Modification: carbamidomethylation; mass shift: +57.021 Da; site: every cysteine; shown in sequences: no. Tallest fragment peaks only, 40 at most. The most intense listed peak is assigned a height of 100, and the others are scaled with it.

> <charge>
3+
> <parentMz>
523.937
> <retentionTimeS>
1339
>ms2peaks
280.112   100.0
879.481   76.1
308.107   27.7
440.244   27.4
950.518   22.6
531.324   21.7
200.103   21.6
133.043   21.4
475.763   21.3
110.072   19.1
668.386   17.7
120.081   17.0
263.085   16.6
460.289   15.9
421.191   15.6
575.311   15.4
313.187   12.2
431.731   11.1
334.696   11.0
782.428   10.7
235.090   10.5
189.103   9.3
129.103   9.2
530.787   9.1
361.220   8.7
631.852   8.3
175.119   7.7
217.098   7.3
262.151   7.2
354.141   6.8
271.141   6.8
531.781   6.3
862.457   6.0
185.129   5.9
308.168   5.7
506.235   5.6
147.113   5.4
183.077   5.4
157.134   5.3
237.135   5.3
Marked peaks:
mz,ion
110.072,imm. H
120.081,imm. F
133.043,a_1
157.134,LA-CO internal
175.119,y_1
185.129,LA internal
200.103,AQ internal
262.151,y_2
271.141,AQA internal
280.112,a_2
308.107,b_2
313.187,LAQ internal
334.696,y_6 2+
361.220,y_3
421.191,b_3
431.731,y_8-NH3 2+
440.244,y_8 2+
460.289,y_4
475.763,y_9 2+
530.787,y_10-H2O 2+
531.324,y_5
575.311,y_11 2+
631.852,y_12 2+
668.386,y_6
782.428,y_7
862.457,y_8-NH3
879.481,y_8
950.518,y_9
Rank 1: CFLAQAPNHAVVSR 99%
Modifications: only the fixed ones; Chemical formula: C68H108N22O19S; Calculated monoisotopic mass: 1568.7882 Da; Bond coverage: 11 of 13; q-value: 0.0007; Precursor neutral mass: 1568.789 Da; Peptide ends: one end was not made by the enzyme; Order taken from the database: C1-F2, A4-Q5

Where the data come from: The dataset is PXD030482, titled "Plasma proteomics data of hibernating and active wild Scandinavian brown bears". Taxonomy: Ursus arctos arctos. Plasma proteomics of wild subadult Scandinavian brown bears sampled during hibernation (winter) and in the active state (summer). Paired winter and summer samples from the same bears allow identification of proteins linked to hibernation physiology. Conditions of this sample: material: blood plasma (EDTA); extract: 50K MWCO filter permeate. Protein cleavage by trypsin. Instrument: Q Exactive HF; fragmentation: HCD.